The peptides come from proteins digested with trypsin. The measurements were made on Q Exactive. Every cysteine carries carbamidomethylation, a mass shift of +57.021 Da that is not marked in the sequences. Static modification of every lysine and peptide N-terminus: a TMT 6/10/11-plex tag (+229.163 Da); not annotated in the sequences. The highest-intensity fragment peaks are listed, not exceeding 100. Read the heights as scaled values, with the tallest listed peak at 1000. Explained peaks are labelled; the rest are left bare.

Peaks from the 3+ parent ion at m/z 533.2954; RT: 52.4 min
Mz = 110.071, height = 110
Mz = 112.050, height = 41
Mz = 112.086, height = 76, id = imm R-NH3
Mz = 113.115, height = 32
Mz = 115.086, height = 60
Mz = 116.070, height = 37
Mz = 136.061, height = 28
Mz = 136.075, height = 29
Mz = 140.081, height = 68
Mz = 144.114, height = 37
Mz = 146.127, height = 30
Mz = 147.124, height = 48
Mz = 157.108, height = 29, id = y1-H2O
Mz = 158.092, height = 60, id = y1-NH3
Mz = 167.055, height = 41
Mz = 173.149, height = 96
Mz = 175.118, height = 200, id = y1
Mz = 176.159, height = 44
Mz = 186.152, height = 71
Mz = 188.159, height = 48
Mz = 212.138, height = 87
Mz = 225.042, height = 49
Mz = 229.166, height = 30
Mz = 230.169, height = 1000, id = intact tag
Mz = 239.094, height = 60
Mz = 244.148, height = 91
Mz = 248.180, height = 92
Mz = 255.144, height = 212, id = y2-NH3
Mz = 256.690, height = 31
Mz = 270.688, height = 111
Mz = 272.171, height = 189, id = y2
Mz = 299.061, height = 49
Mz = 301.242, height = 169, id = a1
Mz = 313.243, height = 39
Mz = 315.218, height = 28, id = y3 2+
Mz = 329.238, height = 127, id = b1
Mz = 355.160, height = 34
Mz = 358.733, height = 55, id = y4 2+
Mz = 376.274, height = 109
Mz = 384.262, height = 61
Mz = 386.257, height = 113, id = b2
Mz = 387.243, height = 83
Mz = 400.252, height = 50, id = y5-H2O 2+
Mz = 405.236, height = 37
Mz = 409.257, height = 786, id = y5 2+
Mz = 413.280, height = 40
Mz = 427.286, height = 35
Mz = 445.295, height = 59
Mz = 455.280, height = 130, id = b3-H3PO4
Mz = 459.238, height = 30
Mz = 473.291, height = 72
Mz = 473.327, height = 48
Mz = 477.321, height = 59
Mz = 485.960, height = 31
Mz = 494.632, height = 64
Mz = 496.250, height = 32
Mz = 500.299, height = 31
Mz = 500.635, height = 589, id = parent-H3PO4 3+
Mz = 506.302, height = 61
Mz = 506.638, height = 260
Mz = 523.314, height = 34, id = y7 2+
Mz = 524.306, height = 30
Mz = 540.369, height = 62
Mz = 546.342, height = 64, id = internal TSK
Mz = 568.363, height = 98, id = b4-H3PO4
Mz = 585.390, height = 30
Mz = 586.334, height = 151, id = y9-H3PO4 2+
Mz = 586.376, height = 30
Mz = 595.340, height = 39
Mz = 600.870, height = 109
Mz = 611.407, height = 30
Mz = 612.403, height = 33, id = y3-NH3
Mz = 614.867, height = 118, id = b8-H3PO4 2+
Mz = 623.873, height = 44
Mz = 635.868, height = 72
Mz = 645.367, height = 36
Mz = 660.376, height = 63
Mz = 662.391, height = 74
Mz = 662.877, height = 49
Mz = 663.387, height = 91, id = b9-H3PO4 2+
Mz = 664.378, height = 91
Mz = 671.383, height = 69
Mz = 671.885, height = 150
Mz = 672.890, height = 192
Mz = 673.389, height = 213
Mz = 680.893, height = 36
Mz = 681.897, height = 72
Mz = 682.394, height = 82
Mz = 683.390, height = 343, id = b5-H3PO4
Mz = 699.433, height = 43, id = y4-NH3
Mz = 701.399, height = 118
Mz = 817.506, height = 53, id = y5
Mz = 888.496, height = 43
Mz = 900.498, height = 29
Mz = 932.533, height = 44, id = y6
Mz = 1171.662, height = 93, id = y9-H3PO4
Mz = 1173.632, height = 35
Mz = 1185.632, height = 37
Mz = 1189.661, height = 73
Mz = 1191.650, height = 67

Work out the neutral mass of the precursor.
By the relation M = (m/z − 1.00728) × 3, M is 1596.864 Da.

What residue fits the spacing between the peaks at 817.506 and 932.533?
The interval measures 115.027 and matches aspartate (D), residue mass 115.027.

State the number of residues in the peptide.
10 residues.

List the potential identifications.
VGS(ph)LDTSKPR
Confidence: firm

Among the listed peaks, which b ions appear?
b1 and b2.

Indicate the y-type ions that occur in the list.
y1, y2, y3, y4, y5, y6 and y7.